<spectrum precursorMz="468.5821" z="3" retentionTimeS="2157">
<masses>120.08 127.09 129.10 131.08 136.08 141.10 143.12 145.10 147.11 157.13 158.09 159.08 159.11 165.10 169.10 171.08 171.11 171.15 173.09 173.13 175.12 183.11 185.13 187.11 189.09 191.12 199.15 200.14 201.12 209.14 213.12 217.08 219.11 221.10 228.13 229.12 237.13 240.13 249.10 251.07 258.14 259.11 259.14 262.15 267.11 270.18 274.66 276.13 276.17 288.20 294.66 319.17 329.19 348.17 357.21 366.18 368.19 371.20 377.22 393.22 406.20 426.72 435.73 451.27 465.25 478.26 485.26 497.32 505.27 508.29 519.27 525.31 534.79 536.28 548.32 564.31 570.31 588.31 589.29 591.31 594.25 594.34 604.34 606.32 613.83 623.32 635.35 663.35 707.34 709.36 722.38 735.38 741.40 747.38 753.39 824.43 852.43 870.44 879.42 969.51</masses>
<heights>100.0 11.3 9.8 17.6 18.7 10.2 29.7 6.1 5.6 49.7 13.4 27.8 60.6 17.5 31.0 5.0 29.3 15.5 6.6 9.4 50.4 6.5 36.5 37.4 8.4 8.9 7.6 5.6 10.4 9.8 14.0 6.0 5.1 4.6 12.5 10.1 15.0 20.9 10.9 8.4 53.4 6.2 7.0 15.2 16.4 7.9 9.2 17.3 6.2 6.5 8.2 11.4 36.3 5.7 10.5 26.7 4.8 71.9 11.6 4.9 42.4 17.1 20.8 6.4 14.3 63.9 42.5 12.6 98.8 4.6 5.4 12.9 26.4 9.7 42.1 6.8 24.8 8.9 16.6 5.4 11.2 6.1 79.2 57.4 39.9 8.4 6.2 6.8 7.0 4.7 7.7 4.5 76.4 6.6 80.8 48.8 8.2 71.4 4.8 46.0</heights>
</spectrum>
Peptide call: RTAPVSEDPYLR, confident
Modifications: none
Chemical formula: C61H98N18O20
Error: +2.8 ppm
Intensity explained: 18%
Cleavages seen: 7 of 11
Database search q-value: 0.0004
Source protein: Ribosomal protein l18 (PTSG_06513, F2UG10)
Location: 15-26
Species: Salpingoeca rosetta
Measured neutral mass: 1402.724 Da
Fragment matches: immonium Y 136.08; y1-NH3 158.09; b3²⁺ 165.10; y1 175.12; y4²⁺ 274.66; y2 288.20; b3 329.19; b7²⁺ 371.20; y3 451.27; a5 497.32; b5-NH3 508.29; b5 525.31; y4 548.32; b6-H2O 594.34; y5 663.35; b7 741.40; y7 879.42
Another precursor seems to contribute: LAFQTTTR [z=2] - b2 185.13; y2 276.17; y3 377.22; y4 478.26; y5 606.32; y6 753.39; y7 824.43

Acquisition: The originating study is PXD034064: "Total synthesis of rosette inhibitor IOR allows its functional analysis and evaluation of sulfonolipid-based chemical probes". Protease: trypsin.